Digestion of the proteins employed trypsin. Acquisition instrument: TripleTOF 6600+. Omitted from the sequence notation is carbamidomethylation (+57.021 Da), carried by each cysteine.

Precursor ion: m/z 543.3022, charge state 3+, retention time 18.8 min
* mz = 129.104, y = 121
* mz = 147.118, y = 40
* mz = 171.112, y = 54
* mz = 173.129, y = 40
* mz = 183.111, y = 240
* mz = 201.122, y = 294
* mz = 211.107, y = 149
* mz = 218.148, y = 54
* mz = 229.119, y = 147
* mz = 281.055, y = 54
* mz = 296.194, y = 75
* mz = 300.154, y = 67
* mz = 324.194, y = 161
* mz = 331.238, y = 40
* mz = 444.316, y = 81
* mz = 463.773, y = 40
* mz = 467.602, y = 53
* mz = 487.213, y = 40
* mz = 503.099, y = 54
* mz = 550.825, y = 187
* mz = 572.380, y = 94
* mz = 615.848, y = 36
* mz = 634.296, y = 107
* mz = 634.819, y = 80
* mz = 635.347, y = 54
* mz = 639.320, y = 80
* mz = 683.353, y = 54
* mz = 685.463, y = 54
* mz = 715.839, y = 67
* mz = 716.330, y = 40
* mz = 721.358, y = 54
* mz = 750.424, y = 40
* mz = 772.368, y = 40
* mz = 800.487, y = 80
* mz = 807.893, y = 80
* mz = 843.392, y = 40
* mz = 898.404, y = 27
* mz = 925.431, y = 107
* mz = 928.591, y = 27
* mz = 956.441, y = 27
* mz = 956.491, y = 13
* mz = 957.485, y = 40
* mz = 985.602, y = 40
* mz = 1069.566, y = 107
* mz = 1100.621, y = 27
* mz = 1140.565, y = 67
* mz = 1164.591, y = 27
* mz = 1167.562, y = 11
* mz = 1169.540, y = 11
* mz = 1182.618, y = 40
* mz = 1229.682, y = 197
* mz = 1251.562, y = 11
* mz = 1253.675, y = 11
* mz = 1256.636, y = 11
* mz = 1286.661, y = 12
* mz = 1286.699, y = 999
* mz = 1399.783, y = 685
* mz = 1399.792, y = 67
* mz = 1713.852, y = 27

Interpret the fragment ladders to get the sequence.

The precursor ion (m/z 543.3022, charge 3+) has a neutral mass of 1626.885 Da.

From a start of water plus a proton (19.018), the y ions read from the C-terminal end:
y2 218.148: +199.130 = perhaps A + K (order unknown)
y3 331.238: +113.090 = L/I
y4 444.316: +113.078 = L/I
y5 572.380: +128.064 = Q
y6 685.463: +113.083 = L/I
y7 800.487: +115.024 = D
y8 928.591: +128.104 = K
y9 985.602: +57.011 = G
y10 1100.621: +115.019 = D
y11 1229.682: +129.061 = E
y12 1286.699: +57.017 = G
y13 1399.783: +113.084 = L/I
From the last y ion to the whole peptide (MH+): 228.11 = perhaps D + L/I, or E + V, or M + P (order unknown)

Together the steps give (228.11 Da)LGEDGKDLQLL(199.130 Da), with each open stretch written as its mass. Leu and Ile weigh the same, so both are written L.

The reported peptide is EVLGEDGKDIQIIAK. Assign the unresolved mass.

EV accounts for the 228.11 gap (calc. 228.111).
AK accounts for the 199.130 gap (calc. 199.132).
The whole peptide comes to 1626.883 Da, against 1626.885 measured.

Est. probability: 99%
Peak assignments:
| m/z | ion |
|---|---|
| 129.104 | y1-H2O |
| 171.112 | LG internal |
| 201.122 | a2 |
| 211.107 | b2-H2O |
| 218.148 | y2 |
| 229.119 | b2 |
| 300.154 | LGE internal |
| 324.194 | b3-H2O |
| 331.238 | y3 |
| 444.316 | y4 |
| 550.825 | y10++ |
| 572.380 | y5 |
| 635.347 | y12-NH3++ |
| 685.463 | y6 |
| 800.487 | y7 |
| 925.431 | b9-H2O |
| 928.591 | y8 |
| 985.602 | y9 |
| 1100.621 | y10 |
| 1167.562 | b11-NH3 |
| 1229.682 | y11 |
| 1286.699 | y12 |
| 1399.783 | y13 |